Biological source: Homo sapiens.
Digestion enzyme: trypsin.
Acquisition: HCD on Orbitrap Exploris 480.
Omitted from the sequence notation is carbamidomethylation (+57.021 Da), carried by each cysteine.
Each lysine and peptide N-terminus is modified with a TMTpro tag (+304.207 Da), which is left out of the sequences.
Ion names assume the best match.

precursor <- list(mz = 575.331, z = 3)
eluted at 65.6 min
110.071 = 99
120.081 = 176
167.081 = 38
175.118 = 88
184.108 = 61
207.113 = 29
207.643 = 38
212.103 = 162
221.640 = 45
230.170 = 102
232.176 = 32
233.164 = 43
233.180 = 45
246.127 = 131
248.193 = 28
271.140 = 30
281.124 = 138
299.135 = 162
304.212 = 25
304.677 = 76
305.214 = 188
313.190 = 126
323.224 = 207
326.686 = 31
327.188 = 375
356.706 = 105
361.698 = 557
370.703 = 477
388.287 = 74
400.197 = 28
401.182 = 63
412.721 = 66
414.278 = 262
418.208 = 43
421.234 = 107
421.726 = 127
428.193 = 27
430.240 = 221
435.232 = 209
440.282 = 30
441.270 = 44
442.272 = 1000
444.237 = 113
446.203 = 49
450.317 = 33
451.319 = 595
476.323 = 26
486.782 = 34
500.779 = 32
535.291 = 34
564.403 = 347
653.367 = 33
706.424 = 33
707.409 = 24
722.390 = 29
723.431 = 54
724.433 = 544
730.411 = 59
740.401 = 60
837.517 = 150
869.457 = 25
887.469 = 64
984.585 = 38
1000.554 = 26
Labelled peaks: 110.071: immonium H; 120.081: immonium F; 184.108: internal-PN-CO; 212.103: internal-PN; 221.640: b(1)++; 281.124: internal-PNS-H2O; 299.135: internal-PNS; 305.214: tag ion; 327.188: b(3)++; 361.698: b(4)-H2O++; 370.703: b(4)++; 414.278: a(1); 435.232: b(5)-H2O++; 442.272: b(1); 444.237: b(5)++; 446.203: internal-PNSF; 451.319: y(1); 500.779: b(6)++; 564.403: y(2); 653.367: b(3); 706.424: y(3)-H2O; 707.409: y(3)-NH3; 722.390: b(4)-H2O; 724.433: y(3); 740.401: b(4); 837.517: y(4); 869.457: b(5)-H2O; 887.469: b(5); 984.585: y(5); 1000.554: b(6)
Leading candidate: HPNSFICLK
Assignment confidence: near certain
Competing matches: none found
Mods: only the fixed ones; Theoretical neutral mass: 1722.9736 Da; Matched intensity: 73%; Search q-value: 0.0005; From protein: Mimecan (OGN, P20774); Residues the ladder does not order: P2-N3